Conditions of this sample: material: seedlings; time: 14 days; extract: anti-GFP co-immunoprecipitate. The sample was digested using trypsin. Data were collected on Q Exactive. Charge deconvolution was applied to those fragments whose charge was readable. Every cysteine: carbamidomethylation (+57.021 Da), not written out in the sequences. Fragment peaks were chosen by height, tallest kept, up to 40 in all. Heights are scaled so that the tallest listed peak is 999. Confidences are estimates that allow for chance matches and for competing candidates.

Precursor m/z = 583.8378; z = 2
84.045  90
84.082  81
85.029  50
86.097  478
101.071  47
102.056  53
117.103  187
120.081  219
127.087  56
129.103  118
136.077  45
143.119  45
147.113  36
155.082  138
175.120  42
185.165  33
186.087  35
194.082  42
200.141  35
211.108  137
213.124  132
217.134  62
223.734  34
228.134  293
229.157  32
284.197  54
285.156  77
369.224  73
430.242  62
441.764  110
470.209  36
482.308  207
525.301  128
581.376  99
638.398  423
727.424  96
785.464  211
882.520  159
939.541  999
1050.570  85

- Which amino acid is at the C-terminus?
  Proline, symbol P.

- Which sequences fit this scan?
  VQGPFGVIRPP
ID confidence: 0.99

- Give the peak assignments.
  213.124  y2 +PP
369.224  y3 +R
482.308  y4 +I
581.376  y5 +V
638.398  y6 +G
785.464  y7 +F
882.520  y8 +P
441.764  y8^2
939.541  y9 +G
228.134  b2 +VQ
285.156  b3 +G
1050.570  y10-NH3
211.108  b2-NH3
200.141  a2
127.087  internal GP-CO
155.082  internal GP
186.087  internal QG
84.045  Q-NH3 immonium
86.097  L/I immonium
101.071  Q immonium
120.081  F immonium

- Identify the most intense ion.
  m/z 939.541 corresponds to y9, i.e. the last 9 residues (GPFGVIRPP), charge 1+.

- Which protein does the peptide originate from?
  12S seed storage protein CRA1 (CRA1, P15455), residues 251 to 261; it is shared, with other genes numbering 5.